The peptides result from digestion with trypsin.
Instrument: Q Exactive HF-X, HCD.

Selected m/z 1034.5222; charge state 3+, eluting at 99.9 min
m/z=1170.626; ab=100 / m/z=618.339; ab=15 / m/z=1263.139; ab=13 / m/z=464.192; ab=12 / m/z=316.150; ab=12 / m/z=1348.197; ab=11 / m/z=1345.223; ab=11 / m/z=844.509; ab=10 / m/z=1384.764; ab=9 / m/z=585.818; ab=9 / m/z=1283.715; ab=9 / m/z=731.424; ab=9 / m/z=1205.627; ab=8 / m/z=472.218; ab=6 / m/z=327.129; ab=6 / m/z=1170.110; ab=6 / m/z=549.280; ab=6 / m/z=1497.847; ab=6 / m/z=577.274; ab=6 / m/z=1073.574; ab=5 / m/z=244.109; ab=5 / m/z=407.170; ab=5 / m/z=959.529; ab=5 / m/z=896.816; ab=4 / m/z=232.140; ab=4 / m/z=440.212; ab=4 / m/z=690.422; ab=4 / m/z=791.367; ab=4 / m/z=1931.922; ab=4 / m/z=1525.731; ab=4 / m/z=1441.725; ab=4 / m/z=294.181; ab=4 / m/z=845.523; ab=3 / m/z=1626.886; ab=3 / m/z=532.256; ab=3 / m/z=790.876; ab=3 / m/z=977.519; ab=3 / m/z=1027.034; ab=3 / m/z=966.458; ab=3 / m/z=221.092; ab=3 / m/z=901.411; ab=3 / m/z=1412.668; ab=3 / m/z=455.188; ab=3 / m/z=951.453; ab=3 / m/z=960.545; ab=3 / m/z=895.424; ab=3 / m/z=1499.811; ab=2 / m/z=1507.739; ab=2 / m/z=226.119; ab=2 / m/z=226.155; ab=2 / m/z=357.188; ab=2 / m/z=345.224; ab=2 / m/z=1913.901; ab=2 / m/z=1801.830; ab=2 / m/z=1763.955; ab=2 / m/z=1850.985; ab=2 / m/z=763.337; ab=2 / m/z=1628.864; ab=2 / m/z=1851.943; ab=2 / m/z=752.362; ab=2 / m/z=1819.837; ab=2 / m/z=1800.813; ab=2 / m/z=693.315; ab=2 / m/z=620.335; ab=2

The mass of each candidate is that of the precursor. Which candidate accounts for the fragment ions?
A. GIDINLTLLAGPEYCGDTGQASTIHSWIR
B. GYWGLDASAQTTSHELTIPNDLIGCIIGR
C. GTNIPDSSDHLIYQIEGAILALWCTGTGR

GYWGLDASAQTTSHELTIPNDLIGCIIGR, labeled B. For the b and y ions, the match counts are 0 for A, 27 for B and 2 for C.

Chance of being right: 90%
Labelled peaks: 221.092 b2; 232.140 y2; 244.109 int(WG); 327.129 int(PND); 345.224 y3; 407.170 b3; 440.212 int(IPND); 455.188 int(TSHE); 464.192 b4; 472.218 int(WGLD); 549.280 a5; 577.274 b5; 585.818 y11^2; 618.339 y6; 731.424 y7; 763.337 b7; 844.509 y8; 901.411 b17-NH3^2; 959.529 y9; 966.458 b18^2; 1027.034 y19^2; 1073.574 y10; 1170.110 y22^2; 1170.626 y11; 1205.627 y23^2; 1263.139 y24^2; 1283.715 y12; 1348.197 y26^2; 1384.764 y13; 1497.847 y14; 1626.886 y15; 1763.955 y16; 1800.813 b17-H2O; 1801.830 b17-NH3; 1850.985 y17; 1913.901 b18-H2O; 1931.922 b18